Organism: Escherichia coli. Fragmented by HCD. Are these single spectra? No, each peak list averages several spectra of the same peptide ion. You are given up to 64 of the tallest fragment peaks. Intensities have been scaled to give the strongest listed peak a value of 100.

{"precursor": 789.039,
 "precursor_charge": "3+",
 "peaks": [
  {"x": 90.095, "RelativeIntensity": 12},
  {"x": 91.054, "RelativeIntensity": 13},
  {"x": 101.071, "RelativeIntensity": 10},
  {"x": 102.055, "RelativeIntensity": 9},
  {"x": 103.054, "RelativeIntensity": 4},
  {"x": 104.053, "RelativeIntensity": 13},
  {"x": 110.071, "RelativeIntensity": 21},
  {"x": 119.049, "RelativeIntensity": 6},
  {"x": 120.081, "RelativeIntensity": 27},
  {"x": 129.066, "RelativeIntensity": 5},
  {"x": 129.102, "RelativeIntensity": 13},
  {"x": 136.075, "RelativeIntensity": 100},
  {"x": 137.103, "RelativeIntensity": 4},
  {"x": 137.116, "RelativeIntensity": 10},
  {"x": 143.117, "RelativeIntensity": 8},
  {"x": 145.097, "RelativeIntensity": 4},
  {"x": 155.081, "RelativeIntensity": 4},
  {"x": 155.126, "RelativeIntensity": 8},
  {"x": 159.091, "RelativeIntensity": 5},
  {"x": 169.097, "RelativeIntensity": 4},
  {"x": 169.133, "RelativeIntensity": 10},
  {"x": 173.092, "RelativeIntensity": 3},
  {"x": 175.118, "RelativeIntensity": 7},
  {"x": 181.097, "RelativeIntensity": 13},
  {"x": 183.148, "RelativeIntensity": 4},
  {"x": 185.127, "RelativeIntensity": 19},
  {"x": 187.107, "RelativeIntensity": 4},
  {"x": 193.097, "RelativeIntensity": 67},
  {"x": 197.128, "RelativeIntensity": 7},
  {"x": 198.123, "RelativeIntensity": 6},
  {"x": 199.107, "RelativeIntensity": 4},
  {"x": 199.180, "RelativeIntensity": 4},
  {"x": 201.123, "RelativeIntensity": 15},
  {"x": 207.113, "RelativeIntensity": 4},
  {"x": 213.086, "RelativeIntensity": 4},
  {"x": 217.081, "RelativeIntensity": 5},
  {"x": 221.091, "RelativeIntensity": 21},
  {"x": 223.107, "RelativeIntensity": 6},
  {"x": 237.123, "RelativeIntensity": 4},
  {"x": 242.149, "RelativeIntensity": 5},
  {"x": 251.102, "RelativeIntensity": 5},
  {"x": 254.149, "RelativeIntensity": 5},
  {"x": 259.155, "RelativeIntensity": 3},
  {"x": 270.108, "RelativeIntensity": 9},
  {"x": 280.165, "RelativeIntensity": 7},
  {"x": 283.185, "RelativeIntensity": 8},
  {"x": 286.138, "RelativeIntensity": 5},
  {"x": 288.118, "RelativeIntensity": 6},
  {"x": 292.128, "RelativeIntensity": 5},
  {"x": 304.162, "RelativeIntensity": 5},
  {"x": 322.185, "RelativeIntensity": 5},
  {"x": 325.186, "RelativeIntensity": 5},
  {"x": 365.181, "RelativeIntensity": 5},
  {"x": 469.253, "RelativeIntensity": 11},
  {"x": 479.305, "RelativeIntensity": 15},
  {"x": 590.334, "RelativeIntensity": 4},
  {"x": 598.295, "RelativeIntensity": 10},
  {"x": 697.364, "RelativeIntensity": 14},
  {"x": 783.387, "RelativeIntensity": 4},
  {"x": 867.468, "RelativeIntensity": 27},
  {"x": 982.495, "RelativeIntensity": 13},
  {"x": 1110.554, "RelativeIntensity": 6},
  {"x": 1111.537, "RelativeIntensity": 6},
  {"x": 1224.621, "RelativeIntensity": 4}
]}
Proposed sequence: GYAT(ac)DIEM(ox)IGIEDGIVEFHR(ac)
Assignment confidence: 0.60
Other contenders: none of these (0.40)
Labelled peaks: imm Y 136.075 | a2 193.097 | imm F 120.081 | imm H 110.071 | b2 221.091 | imm M 104.053 | imm E 102.055 | y5(2+) 365.181 | internal DGI 286.138 | b3 292.128 | precursor-17(3+) 783.387